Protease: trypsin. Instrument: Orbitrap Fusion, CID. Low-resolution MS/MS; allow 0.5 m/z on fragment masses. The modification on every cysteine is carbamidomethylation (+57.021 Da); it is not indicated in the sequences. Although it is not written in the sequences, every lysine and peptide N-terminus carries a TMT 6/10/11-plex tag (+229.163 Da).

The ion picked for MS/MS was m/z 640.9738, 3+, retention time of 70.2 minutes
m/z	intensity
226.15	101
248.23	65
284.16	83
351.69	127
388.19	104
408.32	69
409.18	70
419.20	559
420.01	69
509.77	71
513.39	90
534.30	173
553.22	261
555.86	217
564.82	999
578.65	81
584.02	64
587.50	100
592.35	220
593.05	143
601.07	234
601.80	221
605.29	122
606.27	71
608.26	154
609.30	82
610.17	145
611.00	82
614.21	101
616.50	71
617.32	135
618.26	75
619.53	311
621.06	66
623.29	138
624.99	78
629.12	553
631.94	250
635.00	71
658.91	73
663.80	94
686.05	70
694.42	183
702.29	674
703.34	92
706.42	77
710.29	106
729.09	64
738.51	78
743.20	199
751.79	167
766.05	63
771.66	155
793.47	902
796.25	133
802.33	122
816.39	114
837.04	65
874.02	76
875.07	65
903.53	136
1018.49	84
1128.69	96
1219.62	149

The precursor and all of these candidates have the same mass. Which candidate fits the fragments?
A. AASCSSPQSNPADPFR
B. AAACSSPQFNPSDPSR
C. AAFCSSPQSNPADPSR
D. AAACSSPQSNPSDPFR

A
For the b and y ions, the match counts are 16 for A, 2 for B, 4 for C and 5 for D.

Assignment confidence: 99%
Labelled peaks:
ion	m/z
y_6 2+	351.69
y_3	419.20
y_3 iso1	420.01
b_8 2+	509.77
y_4	534.30
b_9 2+	553.22
y_10-H2O 2+	555.86
y_10 2+	564.82
y_5	605.29
y_11 2+	608.26
b_4	619.53
prec-H2O 3+	635.00
b_11 2+	658.91
b_12 2+	694.42
y_6	702.29
y_6 iso1	703.34
b_5	706.42
b_13 2+	751.79
b_6	793.47
y_7	816.39
b_15 2+	874.02
y_8	903.53
b_8	1018.49
y_10	1128.69
b_10	1219.62